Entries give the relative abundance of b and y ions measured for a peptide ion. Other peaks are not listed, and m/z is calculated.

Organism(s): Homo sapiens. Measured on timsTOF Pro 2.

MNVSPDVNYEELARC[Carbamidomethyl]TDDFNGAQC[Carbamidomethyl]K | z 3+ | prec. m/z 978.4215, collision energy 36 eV
246.09,28 = b2
345.16,52 = b3
432.19,65 = b4
743.34,37 = b7
824.37,43 = y7
857.38,42 = b8
940.42,53 = b16^2+
997.93,43 = b17^2+
1251.54,100 = y21^2+
1295.05,35 = y22^2+
1344.59,24 = y23^2+
1401.61,24 = y24^2+

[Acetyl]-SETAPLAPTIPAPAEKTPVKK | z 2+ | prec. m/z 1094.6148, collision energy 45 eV
431.18,75 = b4
641.31,100 = b6
712.35,58 = b7
997.60,82 = y9
1068.64,49 = y10
1165.69,52 = y11
1476.88,69 = y14
1547.92,51 = y15

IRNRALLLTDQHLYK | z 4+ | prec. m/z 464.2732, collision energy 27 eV
270.67,26 = b4^2+
280.66,37 = y4^2+
310.18,35 = y2
362.73,18 = b6^2+
402.21,26 = y6^2+
419.27,52 = b7^2+
423.26,22 = y3
475.82,8 = b8^2+
526.34,30 = b9^2+
540.34,13 = b4
560.32,12 = y4
583.85,100 = b10^2+
611.37,12 = b5
647.88,52 = b11^2+
688.38,11 = y5
716.41,28 = b12^2+
724.46,13 = b6
803.40,12 = y6
837.54,8 = b7
904.45,9 = y7

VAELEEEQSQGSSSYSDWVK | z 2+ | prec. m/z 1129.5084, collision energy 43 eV
413.24,75 = b4
432.26,92 = y3
542.28,53 = b5
634.32,100 = y5
671.32,78 = b6
797.38,19 = y6
800.37,50 = b7
884.41,75 = y7
928.43,59 = b8
971.45,61 = y8
1015.46,47 = b9
1115.50,43 = y10
1143.52,42 = b10
1200.54,59 = b11
1287.57,48 = b12
1330.59,58 = y12
1374.60,50 = b13
1587.69,67 = y14

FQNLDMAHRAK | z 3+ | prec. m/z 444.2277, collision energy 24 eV
357.20,100 = y6^2+
374.25,65 = y3
471.25,83 = y8^2+
511.31,38 = y4
528.27,85 = y9^2+
582.35,41 = y5
592.30,84 = y10^2+
713.39,24 = y6
828.41,65 = y7

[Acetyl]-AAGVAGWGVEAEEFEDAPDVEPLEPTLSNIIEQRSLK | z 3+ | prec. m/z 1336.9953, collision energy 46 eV
242.11,51 = b3
341.18,89 = b4
412.22,69 = b5
469.24,100 = b6
503.33,4 = y4
594.34,38 = y10^2+
655.32,56 = b7
712.34,41 = b8
749.93,92 = y13^2+
811.41,58 = b9
814.45,48 = y14^2+
873.52,27 = y7
919.52,74 = y16^2+
940.45,26 = b10
984.04,62 = y17^2+
1011.49,44 = b11
1091.09,48 = y19^2+
1100.64,4 = y9
1139.62,50 = y20^2+
1140.53,37 = b12
1175.14,36 = y21^2+
1232.65,41 = y22^2+
1269.57,32 = b13
1297.17,70 = y23^2+
1370.71,24 = y24^2+
1416.64,40 = b14
1435.23,50 = y25^2+
1499.75,35 = y26^2+
1535.27,37 = y27^2+
1545.69,17 = b15
1599.79,35 = y28^2+
1649.32,38 = y29^2+
1660.71,10 = b16
1677.83,21 = y30^2+

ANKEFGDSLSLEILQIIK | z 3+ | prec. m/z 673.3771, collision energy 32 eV
314.18,70 = b3
443.22,89 = b4
485.32,88 = y8^2+
501.34,55 = y4
525.25,55 = b10^2+
528.84,50 = y9^2+
590.29,13 = b5
614.42,25 = y5
646.31,100 = b12^2+
702.85,65 = b13^2+
727.51,32 = y6
762.34,53 = b7
823.43,90 = b15^2+
849.37,25 = b8
856.55,96 = y7
962.46,65 = b9
969.63,41 = y8
1049.49,83 = b10
1056.67,62 = y9
1162.57,21 = b11
1291.62,5 = b12
1404.70,35 = b13

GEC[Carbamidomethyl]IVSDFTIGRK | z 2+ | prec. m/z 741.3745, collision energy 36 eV
347.10,100 = b3
360.24,8 = y3
460.19,23 = b4
473.32,6 = y4
559.25,33 = b5
574.37,15 = y5
646.29,10 = b6
721.44,29 = y6
761.31,19 = b7
836.46,9 = y7
923.49,36 = y8
1009.43,23 = b9
1022.56,41 = y9
1135.65,16 = y10
1295.68,12 = y11

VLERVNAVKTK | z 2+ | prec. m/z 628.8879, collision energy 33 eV
475.32,12 = y4
597.37,79 = b5
782.45,60 = b7
881.52,100 = b8
1009.62,70 = b9

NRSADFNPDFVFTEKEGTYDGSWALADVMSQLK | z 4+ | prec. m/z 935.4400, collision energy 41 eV
260.20,87 = y2
388.26,48 = y3
451.71,70 = b8^2+
475.29,78 = y4
509.22,83 = b9^2+
544.25,31 = b5
582.76,99 = b10^2+
606.33,55 = y5
631.33,83 = y11^2+
632.29,58 = b11^2+
691.32,46 = b6
705.40,23 = y6
705.83,59 = b12^2+
756.35,23 = b13^2+
805.36,69 = b7
820.42,60 = y7
891.46,91 = y8
892.93,71 = y16^2+
949.44,82 = b16^2+
1004.54,14 = y9
1017.44,15 = b9
1028.47,54 = b18^2+
1050.01,65 = y19^2+
1075.58,45 = y10
1164.51,39 = b10
1165.05,34 = y21^2+
1167.52,60 = b20^2+
1196.03,24 = b21^2+
1238.59,43 = y22^2+
1239.55,100 = b22^2+
1261.66,39 = y11
1263.58,28 = b11
1288.12,6 = y23^2+
1332.59,42 = b23^2+
1361.66,26 = y24^2+
1368.10,44 = b24^2+
1517.68,27 = b27^2+
1640.73,22 = b14

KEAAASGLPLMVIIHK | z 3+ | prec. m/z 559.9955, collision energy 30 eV
258.14,4 = b2
284.17,30 = y2
329.18,14 = b3
364.70,19 = b8^2+
397.26,12 = y3
400.22,11 = b4
413.23,20 = b9^2+
471.26,14 = b5
475.80,33 = y8^2+
510.34,15 = y4
532.34,7 = y9^2+
535.29,10 = b11^2+
558.29,11 = b6
609.41,43 = y5
615.31,100 = b7
728.39,84 = b8
740.45,64 = y6
766.44,16 = b15^2+
775.44,5 = y15^2+
825.45,11 = b9
853.53,20 = y7
938.53,20 = b10
950.59,28 = y8
1063.67,10 = y9
1069.57,7 = b11
1120.69,12 = y10
1168.64,8 = b12

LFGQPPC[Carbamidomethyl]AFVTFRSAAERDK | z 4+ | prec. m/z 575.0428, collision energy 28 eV
261.16,69 = b2
418.24,86 = y3
446.24,56 = b4
543.29,61 = b5
590.81,92 = y10^2+
618.32,100 = y5
640.34,47 = y11^2+
640.35,7 = b6
713.88,71 = y12^2+
926.46,60 = y16^2+